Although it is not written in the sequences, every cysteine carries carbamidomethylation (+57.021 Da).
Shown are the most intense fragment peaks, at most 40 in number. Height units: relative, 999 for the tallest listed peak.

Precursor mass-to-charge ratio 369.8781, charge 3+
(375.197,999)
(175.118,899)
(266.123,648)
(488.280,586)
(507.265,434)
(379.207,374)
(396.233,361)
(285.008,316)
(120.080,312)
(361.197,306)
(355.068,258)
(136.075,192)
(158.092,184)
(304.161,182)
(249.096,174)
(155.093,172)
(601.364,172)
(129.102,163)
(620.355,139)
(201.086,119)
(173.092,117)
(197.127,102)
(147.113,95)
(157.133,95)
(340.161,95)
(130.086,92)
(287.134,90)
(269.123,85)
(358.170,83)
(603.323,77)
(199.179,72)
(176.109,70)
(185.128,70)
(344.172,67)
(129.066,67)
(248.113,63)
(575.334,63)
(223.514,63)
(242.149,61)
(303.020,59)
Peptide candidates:
1. HQLQLLAER, 0.99
Elemental formula: C48H82N16O14 | Calculated mass: 1106.6196 Da | Error: -6.5 ppm | Share of listed intensity explained: 68% | Protein: Glutamine--tRNA ligase (Qars1, Q8BML9) | Neutral mass: 1106.612 Da
Identified fragments:
175.12,y1
304.16,y2
375.20,y3
488.28,y4
601.36,y5
266.12,b2
379.21,b3
507.27,b4
620.36,b5
158.09,y1-NH3
287.13,y2-NH3
358.17,y3-NH3
248.11,b2-H2O
249.10,b2-NH3
361.20,b3-H2O
603.32,b5-NH3
157.13,int. LA-CO
173.09,int. AE-CO
185.13,int. LA
201.09,int. AE
242.15,int. QL

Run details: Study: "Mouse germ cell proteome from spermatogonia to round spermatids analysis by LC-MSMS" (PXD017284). This sample is of Mus musculus origin. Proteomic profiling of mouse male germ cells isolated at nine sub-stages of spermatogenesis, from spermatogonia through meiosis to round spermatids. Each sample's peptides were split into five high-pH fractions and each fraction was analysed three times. Sample details: material: male germ cells; fraction: fraction 2. The proteins had been digested by trypsin. Note that the data were acquired on Q Exactive HF with HCD fragmentation.